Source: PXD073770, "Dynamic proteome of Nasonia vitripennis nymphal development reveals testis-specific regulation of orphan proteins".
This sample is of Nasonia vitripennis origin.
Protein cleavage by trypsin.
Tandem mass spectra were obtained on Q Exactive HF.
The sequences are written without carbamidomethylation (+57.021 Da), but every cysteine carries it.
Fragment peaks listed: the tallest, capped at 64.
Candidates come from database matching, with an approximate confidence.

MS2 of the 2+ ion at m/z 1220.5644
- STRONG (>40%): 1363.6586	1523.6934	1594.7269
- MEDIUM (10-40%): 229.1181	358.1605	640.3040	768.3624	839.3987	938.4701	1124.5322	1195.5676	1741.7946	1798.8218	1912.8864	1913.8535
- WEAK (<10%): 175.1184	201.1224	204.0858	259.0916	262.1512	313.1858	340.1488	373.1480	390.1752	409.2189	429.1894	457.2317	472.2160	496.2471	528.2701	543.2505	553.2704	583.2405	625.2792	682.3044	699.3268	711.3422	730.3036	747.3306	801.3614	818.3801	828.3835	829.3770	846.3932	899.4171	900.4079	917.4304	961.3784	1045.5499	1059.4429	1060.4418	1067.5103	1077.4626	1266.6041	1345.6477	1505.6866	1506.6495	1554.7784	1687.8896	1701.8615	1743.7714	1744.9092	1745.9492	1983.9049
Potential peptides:
  VEEVANGFACPAAGEVAGASGSFSR (confidence 99%)
Modifications: only the fixed ones
Formula: C103H158N30O37S
Matched intensity: 86%
Backbone bonds with an ion: 23 of 24
Observed mass: 2439.114 Da
Order not fixed by the main ion series: V1-E2
Peak assignments: 1363.6586 (y15), 1523.6934 (y16), 1594.7269 (y17), 1124.5322 (y12), 768.3624 (y8), 839.3987 (y9), 358.1605 (b3), 1798.8218 (y19), 1195.5676 (y13), 640.3040 (y6), 938.4701 (y10), 229.1181 (b2), 1741.7946 (y18), 1983.9049 (y21), 553.2704 (y5), 682.3044 (b7-NH3), 829.3770 (b8-NH3), 711.3422 (y7), 1067.5103 (y11), 1266.6041 (y14), 846.3932 (b8), 900.4079 (b9-NH3), 457.2317 (b4), 699.3268 (b7), 528.2701 (b5), 262.1512 (y2), 1345.6477 (y15-H2O), 1060.4418 (b10-NH3), 409.2189 (y3), 259.0916 (internal EE), 175.1184 (y1), 201.1224 (a2), 625.2792 (b6-NH3), 917.4304 (b9), 1077.4626 (b10), 1505.6866 (y16-H2O), 1506.6495 (y16-NH3), 899.4171 (b9-H2O), 340.1488 (b3-H2O), 828.3835 (b8-H2O), 496.2471 (y4), 390.1752 (internal ANGF), 1059.4429 (b10-H2O)